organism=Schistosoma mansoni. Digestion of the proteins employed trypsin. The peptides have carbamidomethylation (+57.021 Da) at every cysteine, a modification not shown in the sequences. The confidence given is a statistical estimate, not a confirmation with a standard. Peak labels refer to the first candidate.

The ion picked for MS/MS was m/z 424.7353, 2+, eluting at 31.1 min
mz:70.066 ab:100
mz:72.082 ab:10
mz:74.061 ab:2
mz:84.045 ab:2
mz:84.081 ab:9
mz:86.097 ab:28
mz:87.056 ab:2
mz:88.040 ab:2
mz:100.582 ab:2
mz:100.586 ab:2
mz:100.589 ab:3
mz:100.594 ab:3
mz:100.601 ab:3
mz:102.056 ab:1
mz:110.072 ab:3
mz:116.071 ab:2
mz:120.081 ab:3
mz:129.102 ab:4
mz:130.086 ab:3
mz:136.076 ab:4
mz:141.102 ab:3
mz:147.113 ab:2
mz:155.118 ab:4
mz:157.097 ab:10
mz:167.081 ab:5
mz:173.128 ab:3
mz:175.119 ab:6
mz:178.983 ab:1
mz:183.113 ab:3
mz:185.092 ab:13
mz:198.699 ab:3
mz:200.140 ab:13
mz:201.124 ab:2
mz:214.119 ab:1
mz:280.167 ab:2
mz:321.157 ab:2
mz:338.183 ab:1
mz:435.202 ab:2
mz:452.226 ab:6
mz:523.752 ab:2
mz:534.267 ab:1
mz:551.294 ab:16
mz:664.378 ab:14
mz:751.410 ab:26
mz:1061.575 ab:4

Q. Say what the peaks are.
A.
175.119 y_1
338.183 y_2
452.226 y_3
551.294 y_4
664.378 y_5
751.410 y_6
185.092 b_2
321.157 y_2-NH3
435.202 y_3-NH3
534.267 y_4-NH3
167.081 b_2-H2O
280.167 b_3-H2O
157.097 a_2
173.128 internal SI-CO
183.113 internal SI-H2O
201.124 internal SI
214.119 internal VN
70.066 immonium P
72.082 immonium V
86.097 immonium L/I
87.056 immonium N
136.076 immonium Y

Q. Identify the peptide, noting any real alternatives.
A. PSIVNYR
Posterior probability: 0.99

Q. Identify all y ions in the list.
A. y1, y2, y3, y4, y5 and y6.

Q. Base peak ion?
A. You are looking at immonium P at m/z 70.066, which corresponds to the immonium ion of proline.

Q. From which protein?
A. MFS domain-containing protein (A0A5K4F2H1), residues 2 to 8.

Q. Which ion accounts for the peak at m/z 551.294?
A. The signal at m/z 551.294 is annotated y_4: the last 4 residues (VNYR), charge 1+.